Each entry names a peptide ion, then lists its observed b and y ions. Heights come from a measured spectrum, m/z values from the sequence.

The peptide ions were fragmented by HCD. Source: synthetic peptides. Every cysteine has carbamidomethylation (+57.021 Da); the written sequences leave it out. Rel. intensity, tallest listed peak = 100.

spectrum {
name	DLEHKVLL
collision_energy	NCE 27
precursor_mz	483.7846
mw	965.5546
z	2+
Masse 132.102, Int. 61 (y1)
Masse 229.118, Int. 52 (b2)
Masse 245.186, Int. 72 (y2)
Masse 305.208, Int. 8 (y5^2)
Masse 358.161, Int. 3 (b3)
Masse 361.695, Int. 14 (b6^2)
Masse 369.729, Int. 36 (y6^2)
Masse 418.237, Int. 84 (b7^2)
Masse 426.271, Int. 34 (y7^2)
Masse 472.349, Int. 27 (y4)
Masse 495.220, Int. 12 (b4)
Masse 609.408, Int. 57 (y5)
Masse 623.315, Int. 38 (b5)
Masse 722.383, Int. 100 (b6)
Masse 738.451, Int. 57 (y6)
Masse 835.467, Int. 40 (b7)
}

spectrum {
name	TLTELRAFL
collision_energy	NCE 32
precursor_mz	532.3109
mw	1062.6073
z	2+
Masse 132.102, Int. 3 (y1)
Masse 215.139, Int. 19 (b2)
Masse 279.170, Int. 1 (y2)
Masse 316.187, Int. 2 (b3)
Masse 393.229, Int. 1 (b7^2)
Masse 425.245, Int. 1 (y7^2)
Masse 445.229, Int. 1 (b4)
Masse 466.764, Int. 1 (b8^2)
Masse 506.309, Int. 6 (y4)
Masse 619.393, Int. 24 (y5)
Masse 714.414, Int. 2 (b6)
Masse 748.435, Int. 18 (y6)
Masse 785.452, Int. 3 (b7)
Masse 849.483, Int. 100 (y7)
Masse 932.520, Int. 2 (b8)
Masse 962.567, Int. 3 (y8)
}

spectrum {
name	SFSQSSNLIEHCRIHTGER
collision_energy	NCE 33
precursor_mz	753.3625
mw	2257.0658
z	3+
Masse 175.119, Int. 20 (y1)
Masse 235.108, Int. 31 (b2)
Masse 322.140, Int. 7 (b3)
Masse 583.286, Int. 21 (y9^2)
Masse 599.290, Int. 7 (y5)
Masse 647.807, Int. 25 (y10^2)
Masse 704.349, Int. 28 (y11^2)
Masse 760.891, Int. 23 (y12^2)
Masse 817.913, Int. 21 (y13^2)
Masse 861.429, Int. 48 (y14^2)
Masse 904.945, Int. 100 (y15^2)
Masse 968.974, Int. 26 (y16^2)
Masse 1012.490, Int. 88 (y17^2)
}

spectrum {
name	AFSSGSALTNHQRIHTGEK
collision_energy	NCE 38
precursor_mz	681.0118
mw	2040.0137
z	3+
Masse 147.113, Int. 63 (y1)
Masse 219.113, Int. 68 (b2)
Masse 306.145, Int. 19 (b3)
Masse 333.177, Int. 38 (y3)
Masse 434.225, Int. 72 (y4)
Masse 571.283, Int. 55 (y5)
Masse 660.842, Int. 55 (y11^2)
Masse 717.384, Int. 28 (y12^2)
Masse 752.903, Int. 42 (y13^2)
Masse 796.419, Int. 19 (y14^2)
Masse 824.929, Int. 59 (y15^2)
Masse 840.469, Int. 24 (y7)
Masse 868.445, Int. 44 (y16^2)
Masse 911.961, Int. 100 (y17^2)
Masse 968.527, Int. 23 (y8)
Masse 1105.586, Int. 33 (y9)
Masse 1219.629, Int. 40 (y10)
Masse 1320.677, Int. 37 (y11)
}

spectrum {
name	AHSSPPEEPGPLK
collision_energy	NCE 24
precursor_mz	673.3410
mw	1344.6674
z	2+
Masse 147.113, Int. 3 (y1)
Masse 209.103, Int. 100 (b2)
Masse 296.135, Int. 32 (b3)
Masse 357.250, Int. 2 (y3)
Masse 383.167, Int. 37 (b4)
Masse 414.271, Int. 1 (y4)
Masse 480.220, Int. 2 (b5)
Masse 482.261, Int. 3 (y9^2)
Masse 511.324, Int. 28 (y5)
Masse 525.777, Int. 1 (y10^2)
Masse 543.746, Int. 1 (b11^2)
Masse 600.288, Int. 1 (b12^2)
Masse 637.822, Int. 19 (y12^2)
Masse 640.366, Int. 4 (y6)
Masse 706.315, Int. 3 (b7)
Masse 769.409, Int. 1 (y7)
Masse 835.358, Int. 12 (b8)
Masse 866.462, Int. 8 (y8)
Masse 932.411, Int. 1 (b9)
Masse 963.515, Int. 75 (y9)
Masse 989.432, Int. 1 (b10)
Masse 1050.547, Int. 38 (y10)
Masse 1137.579, Int. 84 (y11)
Masse 1199.569, Int. 2 (b12)
}